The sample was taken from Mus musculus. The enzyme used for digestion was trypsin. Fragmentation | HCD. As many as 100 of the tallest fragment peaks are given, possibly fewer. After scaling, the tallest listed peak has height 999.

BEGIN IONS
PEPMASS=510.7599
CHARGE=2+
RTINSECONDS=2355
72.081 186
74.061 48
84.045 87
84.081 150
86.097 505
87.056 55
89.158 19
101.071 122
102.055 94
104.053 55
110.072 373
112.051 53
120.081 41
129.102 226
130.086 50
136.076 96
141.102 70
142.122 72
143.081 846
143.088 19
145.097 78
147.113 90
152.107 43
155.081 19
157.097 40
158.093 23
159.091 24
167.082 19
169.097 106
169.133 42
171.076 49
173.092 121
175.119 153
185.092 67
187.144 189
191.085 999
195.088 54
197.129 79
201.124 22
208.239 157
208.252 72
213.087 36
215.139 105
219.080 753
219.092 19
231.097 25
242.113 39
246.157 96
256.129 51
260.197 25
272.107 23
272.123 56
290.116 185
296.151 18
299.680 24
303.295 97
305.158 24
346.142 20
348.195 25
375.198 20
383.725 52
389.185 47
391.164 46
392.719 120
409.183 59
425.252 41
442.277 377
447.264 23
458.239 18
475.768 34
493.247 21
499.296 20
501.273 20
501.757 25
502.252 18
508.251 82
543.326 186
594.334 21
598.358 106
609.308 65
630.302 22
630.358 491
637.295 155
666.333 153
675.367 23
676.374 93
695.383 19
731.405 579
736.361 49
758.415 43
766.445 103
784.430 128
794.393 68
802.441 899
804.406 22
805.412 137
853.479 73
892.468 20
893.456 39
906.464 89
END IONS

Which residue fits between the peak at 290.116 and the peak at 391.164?
For a gap of 101.048, the match is threonine (T), with residue mass 101.048.

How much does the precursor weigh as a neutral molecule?
Computed: 1019.505 Da. Method: (m/z − 1.00728) × 2.

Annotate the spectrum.
72.08 [immonium V], 74.06 [immonium T], 104.05 [immonium M], 145.10 [internal AT-CO], 155.08 [internal AT-H2O], 158.09 [y_1-NH3], 169.13 [internal PV-CO], 173.09 [internal AT], 175.12 [y_1], 191.09 [a_2], 197.13 [internal PV], 219.08 [b_2], 246.16 [y_2], 272.11 [b_3-H2O], 290.12 [b_3], 391.16 [b_4], 392.72 [y_8-H2O++], 425.25 [y_4-NH3], 442.28 [y_4], 458.24 [y_9-H2O++], 501.76 [p-H2O++], 502.25 [p-NH3++], 543.33 [y_5], 630.36 [y_6], 731.41 [y_7], 784.43 [y_8-H2O], 802.44 [y_8]

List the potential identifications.
SMATSTPVAR (very high, 99%)

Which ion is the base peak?
The signal at m/z 191.085 is annotated a_2: the first 2 residues (SM), charge 1+, minus CO.